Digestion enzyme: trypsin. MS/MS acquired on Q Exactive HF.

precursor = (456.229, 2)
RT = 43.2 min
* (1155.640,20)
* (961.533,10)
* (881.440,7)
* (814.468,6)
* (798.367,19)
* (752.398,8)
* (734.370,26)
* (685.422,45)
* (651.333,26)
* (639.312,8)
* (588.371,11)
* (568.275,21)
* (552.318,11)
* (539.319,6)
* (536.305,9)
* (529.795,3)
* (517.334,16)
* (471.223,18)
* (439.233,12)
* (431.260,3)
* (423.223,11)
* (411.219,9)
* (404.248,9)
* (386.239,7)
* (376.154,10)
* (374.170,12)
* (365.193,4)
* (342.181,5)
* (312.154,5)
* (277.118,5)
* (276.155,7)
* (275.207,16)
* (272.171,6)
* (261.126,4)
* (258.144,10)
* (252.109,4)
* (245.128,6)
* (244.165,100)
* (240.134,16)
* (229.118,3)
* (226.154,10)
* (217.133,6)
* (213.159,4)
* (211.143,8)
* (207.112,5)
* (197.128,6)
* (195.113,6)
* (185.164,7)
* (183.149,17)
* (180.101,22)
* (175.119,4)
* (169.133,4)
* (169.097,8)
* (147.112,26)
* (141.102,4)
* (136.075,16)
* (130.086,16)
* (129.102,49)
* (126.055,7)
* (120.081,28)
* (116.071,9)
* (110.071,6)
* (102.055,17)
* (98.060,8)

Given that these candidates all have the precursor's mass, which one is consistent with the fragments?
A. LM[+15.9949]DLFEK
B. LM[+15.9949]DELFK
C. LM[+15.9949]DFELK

Select A (LM[+15.9949]DLFEK).

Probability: 0.99
Peak identities: 147.112 is y(1); 276.155 is y(2); 423.223 is y(3); 536.305 is y(4); 651.333 is y(5); 798.367 is y(6); 261.126 is b(2); 376.154 is b(3); 129.102 is y(1)-H2O; 130.086 is y(1)-NH3; 258.144 is y(2)-H2O; 734.370 is y(6)-CH4SO; 197.128 is b(2)-CH4SO; 312.154 is b(3)-CH4SO; 471.223 is b(4)-H2O; 102.055 is imm. E; 120.081 is imm. F
Another precursor seems to contribute: LPPPFEPAIEKK (3+, m/z 455.93): 211.143 is b(2); 275.207 is y(2); 404.248 is y(3); 517.334 is y(4); 552.318 is b(5); 588.371 is y(5); 685.422 is y(6); 814.468 is y(7); 961.533 is y(8); 1155.640 is y(10)